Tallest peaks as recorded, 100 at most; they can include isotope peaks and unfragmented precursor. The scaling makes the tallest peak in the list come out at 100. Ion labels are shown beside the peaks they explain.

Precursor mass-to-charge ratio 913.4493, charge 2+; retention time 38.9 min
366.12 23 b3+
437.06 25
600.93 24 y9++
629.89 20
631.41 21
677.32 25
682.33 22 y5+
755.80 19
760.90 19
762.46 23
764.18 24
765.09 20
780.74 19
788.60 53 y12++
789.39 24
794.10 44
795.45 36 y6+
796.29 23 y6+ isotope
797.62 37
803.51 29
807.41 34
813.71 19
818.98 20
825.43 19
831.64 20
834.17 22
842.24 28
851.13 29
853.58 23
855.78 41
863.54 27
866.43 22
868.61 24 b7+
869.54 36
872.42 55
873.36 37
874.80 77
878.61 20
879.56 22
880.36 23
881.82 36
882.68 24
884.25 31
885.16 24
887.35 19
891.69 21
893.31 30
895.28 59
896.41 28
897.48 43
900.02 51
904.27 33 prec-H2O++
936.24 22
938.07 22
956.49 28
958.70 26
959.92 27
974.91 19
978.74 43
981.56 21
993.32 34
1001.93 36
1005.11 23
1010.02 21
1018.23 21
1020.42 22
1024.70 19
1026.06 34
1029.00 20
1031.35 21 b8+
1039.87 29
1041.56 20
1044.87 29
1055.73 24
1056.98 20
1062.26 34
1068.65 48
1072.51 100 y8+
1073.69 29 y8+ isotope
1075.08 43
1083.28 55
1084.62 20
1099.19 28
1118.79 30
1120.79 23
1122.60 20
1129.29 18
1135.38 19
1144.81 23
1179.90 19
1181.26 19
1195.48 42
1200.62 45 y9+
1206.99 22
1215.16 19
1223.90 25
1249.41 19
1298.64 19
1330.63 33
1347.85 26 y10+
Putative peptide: SYDLFKNYLNEYEK
How sure: 0.99
Formula: C85H120N18O27
Share of listed intensity explained: 16%
Bond coverage: 8 of 13
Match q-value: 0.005
Protein match: Putative P216 surface protein (MHJ_0493, Q4A9J2)
Location: 1520-1533
Observed mass: 1824.884 Da

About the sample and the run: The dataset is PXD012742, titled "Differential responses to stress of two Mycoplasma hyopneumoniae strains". Species listed for the study: Mesomycoplasma hyopneumoniae J and Mesomycoplasma hyopneumoniae 7448. Experimental condition: strain: 7448; treatment: control (no stress). Proteolysis: trypsin. Acquired on LTQ Orbitrap Elite with CID. MS2 resolution: low (0.5 m/z tolerance).